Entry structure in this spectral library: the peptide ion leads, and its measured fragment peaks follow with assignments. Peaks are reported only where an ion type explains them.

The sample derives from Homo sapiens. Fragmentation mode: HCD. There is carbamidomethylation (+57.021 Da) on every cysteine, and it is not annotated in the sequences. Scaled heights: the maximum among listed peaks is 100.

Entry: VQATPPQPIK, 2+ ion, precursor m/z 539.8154
129.102	15 <y1-H2O>
130.086	5 <y1-NH3>
147.113	7 <y1>
211.107	31 <b2-NH3>
226.118	16 <int PQ>
228.134	62 <b2>
299.171	14 <b3>
323.172	15 <int PPQ>
340.209	5 <y6++>
357.249	32 <y3>
468.282	4 <y4-NH3>
481.277	5 <y9-H2O++>
485.310	4 <y4>
582.361	16 <y5>
679.413	100 <y6>
780.461	19 <y7>
833.487	12 <y8-H2O>
851.495	53 <y8>
Confidence in the match: very strong